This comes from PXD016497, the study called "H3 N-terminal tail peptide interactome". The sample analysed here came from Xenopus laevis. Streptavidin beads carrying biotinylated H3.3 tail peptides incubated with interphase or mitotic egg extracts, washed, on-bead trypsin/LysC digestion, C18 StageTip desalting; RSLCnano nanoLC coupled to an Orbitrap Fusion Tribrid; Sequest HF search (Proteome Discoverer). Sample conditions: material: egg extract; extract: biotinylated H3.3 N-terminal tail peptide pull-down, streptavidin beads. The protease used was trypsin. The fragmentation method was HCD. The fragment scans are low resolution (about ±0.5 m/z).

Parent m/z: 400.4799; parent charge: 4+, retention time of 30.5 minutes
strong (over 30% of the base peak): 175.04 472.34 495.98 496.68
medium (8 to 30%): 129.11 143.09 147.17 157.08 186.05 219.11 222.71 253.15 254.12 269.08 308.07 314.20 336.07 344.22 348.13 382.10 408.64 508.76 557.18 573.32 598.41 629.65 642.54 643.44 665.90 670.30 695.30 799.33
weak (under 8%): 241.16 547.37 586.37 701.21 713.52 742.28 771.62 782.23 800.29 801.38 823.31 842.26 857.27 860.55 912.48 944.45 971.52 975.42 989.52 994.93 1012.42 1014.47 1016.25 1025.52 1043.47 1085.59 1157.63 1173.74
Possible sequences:
1) LAIRESIENEIRR (confidence 0.99)
Cleavages seen: 9 of 12 | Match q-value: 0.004 | Measured neutral mass: 1597.890 Da | Order not fixed by the main ion series: I3-E5, I11-R12
Fragment annotation: y1+ 175.04 | y3++ 222.71 | y4+ 573.32 | y5++ 344.22 | y6++ 408.64 | y8++ 508.76 | y11+++ 472.34 | y12+++ 495.98 | b6+ 670.30 | b6++ 336.07 | b8+ 912.48 | y2-NH3+ 314.20 | y6-NH3+ 799.33 | a2+ or y1-H2O+ 157.08